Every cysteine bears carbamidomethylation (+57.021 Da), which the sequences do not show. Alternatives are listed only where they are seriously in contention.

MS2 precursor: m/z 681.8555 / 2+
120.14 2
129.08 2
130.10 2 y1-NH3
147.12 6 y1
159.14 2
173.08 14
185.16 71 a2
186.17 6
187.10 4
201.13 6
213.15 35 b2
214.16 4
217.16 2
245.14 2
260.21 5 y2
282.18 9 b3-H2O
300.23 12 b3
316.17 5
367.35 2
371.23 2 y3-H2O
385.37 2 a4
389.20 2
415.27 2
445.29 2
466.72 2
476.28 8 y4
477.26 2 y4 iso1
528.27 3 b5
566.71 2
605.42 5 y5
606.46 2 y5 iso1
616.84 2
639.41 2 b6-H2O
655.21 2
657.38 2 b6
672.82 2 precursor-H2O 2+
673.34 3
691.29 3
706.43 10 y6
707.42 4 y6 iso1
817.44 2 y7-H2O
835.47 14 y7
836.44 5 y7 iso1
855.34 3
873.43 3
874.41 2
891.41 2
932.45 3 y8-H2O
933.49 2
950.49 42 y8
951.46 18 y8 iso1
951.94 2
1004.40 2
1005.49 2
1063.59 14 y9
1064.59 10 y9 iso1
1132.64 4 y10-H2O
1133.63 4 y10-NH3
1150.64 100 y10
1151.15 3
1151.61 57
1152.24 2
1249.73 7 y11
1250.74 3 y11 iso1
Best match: LVSLDETESEIK
Assignment confidence: high, 99%
Bond coverage: 10 of 11 | From protein: CdvA-like coiled-coil domain-containing protein (Nmar_0700, A9A4A7) | Residues whose order the peaks leave open: S9-E10

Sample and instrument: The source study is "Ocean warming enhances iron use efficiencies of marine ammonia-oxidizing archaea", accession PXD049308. The origin of the sample is Nitrosopumilus maritimus SCM1. Experimental condition: strain: SCM1; material: whole cells; medium: trace metal clean medium with 1 mM ammonia. Proteins were cut into peptides with trypsin. Mass spectrometer: Orbitrap Fusion. The fragment scans are low resolution (about ±0.5 m/z).